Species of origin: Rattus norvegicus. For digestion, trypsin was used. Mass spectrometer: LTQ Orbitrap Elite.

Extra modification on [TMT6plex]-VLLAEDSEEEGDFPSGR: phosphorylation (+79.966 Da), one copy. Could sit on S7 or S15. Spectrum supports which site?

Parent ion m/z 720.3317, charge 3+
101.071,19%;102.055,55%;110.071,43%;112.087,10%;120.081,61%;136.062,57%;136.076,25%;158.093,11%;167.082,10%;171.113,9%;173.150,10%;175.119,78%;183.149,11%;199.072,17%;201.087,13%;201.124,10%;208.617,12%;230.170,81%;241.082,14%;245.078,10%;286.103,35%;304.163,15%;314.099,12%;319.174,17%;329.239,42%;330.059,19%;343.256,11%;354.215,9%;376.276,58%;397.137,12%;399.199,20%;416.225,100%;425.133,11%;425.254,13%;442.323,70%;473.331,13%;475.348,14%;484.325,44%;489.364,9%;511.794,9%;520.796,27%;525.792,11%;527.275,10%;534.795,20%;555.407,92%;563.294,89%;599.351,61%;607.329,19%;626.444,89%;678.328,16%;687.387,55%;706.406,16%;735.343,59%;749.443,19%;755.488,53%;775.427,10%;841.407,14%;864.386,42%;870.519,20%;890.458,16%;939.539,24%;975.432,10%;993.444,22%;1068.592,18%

The modification is assigned to S7: [TMT6plex]-VLLAEDS[Phospho]EEEGDFPSGR. Ion(s) y4 at 416.225, y5 at 563.294 and y7 at 735.343: match for S7, no match for S15.

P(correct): 99%
Explained peaks:
- 102.055: E immonium
- 112.087: R-NH3 immonium
- 120.081: F immonium
- 158.093: y1-NH3
- 175.119: y1
- 201.087: AE internal
- 208.617: y4++
- 230.170: tag ion
- 245.078: ED internal
- 319.174: y3
- 329.239: b1
- 399.199: y4-NH3
- 416.225: y4
- 442.323: b2
- 555.407: b3
- 563.294: y5
- 626.444: b4
- 678.328: y6
- 735.343: y7
- 755.488: b5
- 864.386: y8
- 870.519: b6
- 939.539: b7-H3PO4